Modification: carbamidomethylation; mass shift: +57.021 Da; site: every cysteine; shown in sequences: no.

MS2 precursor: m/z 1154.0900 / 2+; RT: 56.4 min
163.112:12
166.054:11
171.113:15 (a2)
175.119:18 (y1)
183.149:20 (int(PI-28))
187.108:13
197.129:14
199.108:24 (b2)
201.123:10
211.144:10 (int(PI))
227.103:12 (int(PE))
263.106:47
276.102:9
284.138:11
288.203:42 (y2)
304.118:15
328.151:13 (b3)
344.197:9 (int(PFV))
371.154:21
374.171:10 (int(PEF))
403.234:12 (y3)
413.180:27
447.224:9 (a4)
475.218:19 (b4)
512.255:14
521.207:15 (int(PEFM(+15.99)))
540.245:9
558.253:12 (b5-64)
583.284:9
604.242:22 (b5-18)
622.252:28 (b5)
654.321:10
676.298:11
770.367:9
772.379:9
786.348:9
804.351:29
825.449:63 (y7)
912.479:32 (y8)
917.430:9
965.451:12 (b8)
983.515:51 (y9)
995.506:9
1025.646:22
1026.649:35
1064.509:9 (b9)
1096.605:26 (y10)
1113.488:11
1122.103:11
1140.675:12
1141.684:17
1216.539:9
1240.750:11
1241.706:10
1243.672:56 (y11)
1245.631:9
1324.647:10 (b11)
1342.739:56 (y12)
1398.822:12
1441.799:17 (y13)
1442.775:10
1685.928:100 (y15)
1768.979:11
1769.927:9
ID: TPEFM(+15.99)PFVVFIASPPIDDLR
Est. probability: 0.99
Competing matches: nothing close
PTMs: oxidation on M5
Theoretical neutral mass: 2306.1657 Da
Precursor mass error: -0.1 ppm
Bonds covered: 14 of 19
Residues whose order the peaks leave open: T1-P2, P6-F7, P14-D17

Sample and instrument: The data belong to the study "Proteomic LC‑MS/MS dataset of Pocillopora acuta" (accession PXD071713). The sample was sourced from Pocillopora acuta. Conditions of this sample: material: whole larvae (pool of 10); time: stage 4 settler. The protein sample was treated with trypsin for digestion. Which instrument and fragmentation? Q Exactive HF and HCD.